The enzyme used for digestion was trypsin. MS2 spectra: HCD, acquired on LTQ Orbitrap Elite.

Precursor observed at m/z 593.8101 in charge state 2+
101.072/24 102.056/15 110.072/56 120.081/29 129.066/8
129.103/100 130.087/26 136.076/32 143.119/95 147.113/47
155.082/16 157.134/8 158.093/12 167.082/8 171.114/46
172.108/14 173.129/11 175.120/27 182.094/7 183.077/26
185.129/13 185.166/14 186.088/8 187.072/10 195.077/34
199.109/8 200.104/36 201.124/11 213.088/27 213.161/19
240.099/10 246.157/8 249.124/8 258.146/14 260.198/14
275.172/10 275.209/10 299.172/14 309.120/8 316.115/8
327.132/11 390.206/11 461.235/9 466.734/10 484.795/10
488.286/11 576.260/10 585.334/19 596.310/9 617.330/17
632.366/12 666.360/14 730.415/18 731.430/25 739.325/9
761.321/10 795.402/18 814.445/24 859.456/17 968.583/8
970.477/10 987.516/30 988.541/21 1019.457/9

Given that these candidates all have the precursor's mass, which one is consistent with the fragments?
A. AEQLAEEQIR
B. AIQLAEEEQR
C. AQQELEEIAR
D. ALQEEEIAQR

Selected: C, AQQELEEIAR. b and y ions matched: 1 for A, 2 for B, 8 for C and 2 for D.

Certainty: near certain
Marked peaks: 101.072 -> Q immonium, 102.056 -> E immonium, 158.093 -> y1-NH3+, 172.108 -> a2+, 175.120 -> y1+, 182.094 -> b2-H2O+, 183.077 -> b2-NH3+, 200.104 -> b2+, 246.157 -> y2+, 488.286 -> y4+, 617.330 -> y5+, 730.415 -> y6+, 859.456 -> y7+, 987.516 -> y8+